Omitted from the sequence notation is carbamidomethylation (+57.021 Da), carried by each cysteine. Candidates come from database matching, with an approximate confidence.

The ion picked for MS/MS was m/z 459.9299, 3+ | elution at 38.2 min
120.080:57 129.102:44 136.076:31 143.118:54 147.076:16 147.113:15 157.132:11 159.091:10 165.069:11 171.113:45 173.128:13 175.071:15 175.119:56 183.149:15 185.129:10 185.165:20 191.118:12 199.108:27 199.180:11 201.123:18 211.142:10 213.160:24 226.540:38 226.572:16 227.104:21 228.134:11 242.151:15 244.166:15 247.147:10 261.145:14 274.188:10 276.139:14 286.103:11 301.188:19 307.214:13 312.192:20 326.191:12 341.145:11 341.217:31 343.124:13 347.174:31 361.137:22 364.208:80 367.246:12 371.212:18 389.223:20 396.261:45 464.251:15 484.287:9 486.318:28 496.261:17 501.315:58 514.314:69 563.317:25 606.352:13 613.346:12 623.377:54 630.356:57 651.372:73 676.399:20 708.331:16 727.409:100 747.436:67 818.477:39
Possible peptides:
- RPIFHPENLVR | 99%
Modifications: none; Formula: C63H100N20O15; Monoisotopic mass: 1376.7677 Da; Precursor mass error: +0.1 ppm; Matched intensity: 41%; Protein: UDP-N-acetylglucosamine--N-acetylmuramyl-(pentapeptide) pyrophosphoryl-undecaprenol N-acetylglucosamine transferase (murG, A0ABX5QST1); Position in protein: 76-86; Protein's organism: Fervidobacterium changbaicum; Precursor neutral mass: 1376.768 Da
Interpreted peaks: immonium F 120.080 | y1+ 175.119 | y2+ 274.188 | b5++ 326.191 | PEN internal 341.145 | y6++ 364.208 | b3+ 367.246 | y4-NH3+ 484.287 | a4+ 486.318 | b8++ 496.261 | y4+ 501.315 | b4+ 514.314 | a5+ 623.377 | y5+ 630.356 | b5+ 651.372 | y6+ 727.409
Likely co-fragmented peptide: VAAIVYGPK, 2+, precursor 459.28. Ions: y1+ 147.113 | b2+ 171.113 | b3+ 242.151 | y2+ 244.166 | y3+ 301.188 | y4+ 464.251 | y5+ 563.317 | y6+ 676.399 | y7+ 747.436 | y8+ 818.477

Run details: This one is from Fervidobacterium changbaicum. Sample conditions: strain: CBS-1; genome: CP026721. Proteolytic enzyme: trypsin. Instrument | Orbitrap Exploris 480.